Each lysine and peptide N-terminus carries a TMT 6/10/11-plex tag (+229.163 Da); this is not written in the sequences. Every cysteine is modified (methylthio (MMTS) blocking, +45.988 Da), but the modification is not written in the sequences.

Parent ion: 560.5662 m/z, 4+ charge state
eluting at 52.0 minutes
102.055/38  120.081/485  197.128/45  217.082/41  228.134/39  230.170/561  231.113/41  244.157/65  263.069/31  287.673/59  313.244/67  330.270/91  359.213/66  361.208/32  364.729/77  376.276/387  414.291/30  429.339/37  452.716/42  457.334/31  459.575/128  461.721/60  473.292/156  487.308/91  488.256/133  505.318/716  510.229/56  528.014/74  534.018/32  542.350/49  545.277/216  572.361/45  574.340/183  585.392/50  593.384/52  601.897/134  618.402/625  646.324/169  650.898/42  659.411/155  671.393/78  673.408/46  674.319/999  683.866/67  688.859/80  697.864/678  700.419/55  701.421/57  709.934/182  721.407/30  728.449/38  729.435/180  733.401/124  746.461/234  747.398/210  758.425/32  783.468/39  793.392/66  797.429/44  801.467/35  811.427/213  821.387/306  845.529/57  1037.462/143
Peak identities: 102.055 = imm E | 120.081 = imm F | 217.082 = internal-TD | 228.134 = internal-VQ | 230.170 = tag ion | 244.157 = y2-H2O 2+ | 359.213 = b1 | 364.729 = y4-H2O 2+ | 376.276 = y1 | 429.339 = internal-KV-CO | 457.334 = internal-KV | 473.292 = internal-DK | 487.308 = y2-H2O | 488.256 = b2 | 505.318 = y2 | 545.277 = b3 | 572.361 = internal-DKV | 574.340 = internal-TDK | 585.392 = internal-KVQ | 593.384 = y6-NH3 2+ | 601.897 = y6 2+ | 618.402 = y3 | 646.324 = a4 | 650.898 = y7-NH3 2+ | 659.411 = y7 2+ | 673.408 = internal-TDKV | 674.319 = b4 | 688.859 = b8-H2O 2+ | 697.864 = b8 2+ | 700.419 = internal-DKVQ | 701.421 = y8-NH3 2+ | 709.934 = y8 2+ | 721.407 = internal-FTDK | 728.449 = y4-H2O | 729.435 = y4-NH3 | 746.461 = y4 | 747.398 = b9 2+ | 783.468 = y9 2+ | 793.392 = a5 | 811.427 = b10 2+ | 821.387 = b5 | 845.529 = y5 | 1037.462 = b7
Interpretation: EEGEFTDKVQIEK (near certain)
Monoisotopic mass: 2238.2352 Da
Matched intensity: 87%
Protein: Titin (Ttn, A2ASS6)
Residues: 25850-25862

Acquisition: Sample: Mus musculus. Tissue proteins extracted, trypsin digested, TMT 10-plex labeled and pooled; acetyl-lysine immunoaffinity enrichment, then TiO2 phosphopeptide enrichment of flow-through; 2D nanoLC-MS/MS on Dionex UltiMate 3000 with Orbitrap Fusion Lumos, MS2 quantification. Sample details: strain: C57BL/6J; material: quadriceps muscle; extract: TiO2 phosphopeptide enrichment (acetyl-lysine flow-through); sex: male; mixed groups: young, aged, aged + Corylin, pooled reference. Digest: trypsin. Acquisition instrument: Orbitrap Fusion Lumos.